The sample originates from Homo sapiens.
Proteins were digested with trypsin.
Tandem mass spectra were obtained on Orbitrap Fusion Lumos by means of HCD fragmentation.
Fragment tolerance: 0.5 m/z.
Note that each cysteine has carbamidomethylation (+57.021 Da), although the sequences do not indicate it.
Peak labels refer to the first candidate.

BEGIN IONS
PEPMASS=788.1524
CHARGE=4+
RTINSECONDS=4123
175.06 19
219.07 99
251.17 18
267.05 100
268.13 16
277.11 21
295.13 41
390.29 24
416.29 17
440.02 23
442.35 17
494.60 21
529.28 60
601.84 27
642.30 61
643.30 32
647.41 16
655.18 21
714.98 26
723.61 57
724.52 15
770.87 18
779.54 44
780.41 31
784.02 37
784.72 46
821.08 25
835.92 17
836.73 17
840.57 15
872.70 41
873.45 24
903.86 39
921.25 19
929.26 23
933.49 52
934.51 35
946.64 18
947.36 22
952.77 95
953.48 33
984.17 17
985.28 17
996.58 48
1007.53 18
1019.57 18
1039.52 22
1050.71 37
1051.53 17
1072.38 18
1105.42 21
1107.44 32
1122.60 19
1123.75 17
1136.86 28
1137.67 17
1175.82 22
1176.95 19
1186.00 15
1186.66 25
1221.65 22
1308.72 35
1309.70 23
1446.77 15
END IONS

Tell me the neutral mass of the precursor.
The m/z less the proton mass (1.00728), all multiplied by 4, is 3148.580 Da.

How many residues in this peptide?
Its length is 26 residues.

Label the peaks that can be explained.
175.06	y1
416.29	y3
529.28	y4
642.30	y5
779.54	y6
390.29	y6^2+
440.02	y7^2+
1007.53	y8
1122.60	y9
1221.65	y10
1308.72	y11
723.61	y12^2+
872.70	y15^2+
929.26	y16^2+
1050.71	y18^2+
1107.44	y19^2+
1175.82	y20^2+
903.86	y23^3+
952.77	y24^3+
996.58	y25^3+
295.13	b2
442.35	b3
647.41	b10^2+
1072.38	b18^2+
1136.86	b19^2+
1186.00	b20^2+
984.17	y17-H2O^2+
277.11	b2-H2O
267.05	a2
655.18	y11^2+ or b5-NH3
643.30	y5 13C
1123.75	y9 13C
1309.70	y11 13C

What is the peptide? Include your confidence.
1. YMFETQHLDQLGQLHSVDEVHLLQLR	very high

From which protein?
Xin actin-binding repeat-containing protein 2 (XIRP2, A4UGR9), residues 519 to 544.